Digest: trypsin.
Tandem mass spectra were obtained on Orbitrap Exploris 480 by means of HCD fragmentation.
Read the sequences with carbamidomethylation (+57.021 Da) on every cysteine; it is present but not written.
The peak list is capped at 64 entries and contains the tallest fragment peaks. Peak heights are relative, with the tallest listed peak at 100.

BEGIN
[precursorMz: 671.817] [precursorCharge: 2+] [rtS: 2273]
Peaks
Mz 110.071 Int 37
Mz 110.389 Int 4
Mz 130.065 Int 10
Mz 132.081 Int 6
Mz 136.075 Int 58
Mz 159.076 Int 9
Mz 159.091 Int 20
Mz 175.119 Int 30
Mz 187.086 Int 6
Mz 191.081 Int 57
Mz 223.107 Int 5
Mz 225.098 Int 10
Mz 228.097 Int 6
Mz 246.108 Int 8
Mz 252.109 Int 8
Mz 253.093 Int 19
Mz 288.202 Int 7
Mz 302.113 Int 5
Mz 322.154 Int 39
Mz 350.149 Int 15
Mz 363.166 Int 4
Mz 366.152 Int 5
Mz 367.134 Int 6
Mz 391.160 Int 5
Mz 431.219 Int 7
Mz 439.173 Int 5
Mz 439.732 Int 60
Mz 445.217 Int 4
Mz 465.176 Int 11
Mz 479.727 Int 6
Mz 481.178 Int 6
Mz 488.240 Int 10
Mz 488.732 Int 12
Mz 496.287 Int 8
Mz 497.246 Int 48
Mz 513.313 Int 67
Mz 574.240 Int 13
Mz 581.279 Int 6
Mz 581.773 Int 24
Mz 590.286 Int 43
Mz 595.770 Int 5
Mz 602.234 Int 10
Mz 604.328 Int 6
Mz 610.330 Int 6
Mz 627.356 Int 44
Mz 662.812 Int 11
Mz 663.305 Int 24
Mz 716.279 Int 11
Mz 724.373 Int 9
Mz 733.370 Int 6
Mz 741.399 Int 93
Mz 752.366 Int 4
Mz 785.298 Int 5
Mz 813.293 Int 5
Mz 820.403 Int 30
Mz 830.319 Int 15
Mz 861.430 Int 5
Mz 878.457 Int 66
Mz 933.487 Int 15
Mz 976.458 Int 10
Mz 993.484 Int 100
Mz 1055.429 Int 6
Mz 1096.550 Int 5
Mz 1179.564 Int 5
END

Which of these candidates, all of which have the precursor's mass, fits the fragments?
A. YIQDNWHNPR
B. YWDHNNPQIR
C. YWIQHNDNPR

Which one? B, YWDHNNPQIR. The b and y ion matches total 3 for A, 17 for B and 6 for C.

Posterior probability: 99%
Peaks accounted for: 110.071 -> immonium H; 136.075 -> immonium Y; 159.091 -> immonium W; 175.119 -> y1; 225.098 -> DH-CO internal; 252.109 -> HN internal; 253.093 -> DH internal; 288.202 -> y2; 302.113 -> WD internal; 322.154 -> a2; 350.149 -> b2; 366.152 -> HNN internal; 367.134 -> DHN internal; 431.219 -> y7-NH3++; 439.173 -> WDH internal; 439.732 -> y7++; 465.176 -> b3; 481.178 -> DHNN internal; 488.240 -> y8-H2O++; 488.732 -> y8-NH3++; 496.287 -> y4-NH3; 497.246 -> y8++; 513.313 -> y4; 574.240 -> a4; 581.279 -> y9-H2O++; 581.773 -> y9-NH3++; 590.286 -> y9++; 602.234 -> b4; 610.330 -> y5-NH3; 627.356 -> y5; 662.812 -> parent-H2O++; 663.305 -> parent-NH3++; 716.279 -> b5; 724.373 -> y6-NH3; 741.399 -> y6; 813.293 -> b6-NH3; 830.319 -> b6; 861.430 -> y7-NH3; 878.457 -> y7; 976.458 -> y8-NH3; 993.484 -> y8; 1055.429 -> b8; 1179.564 -> y9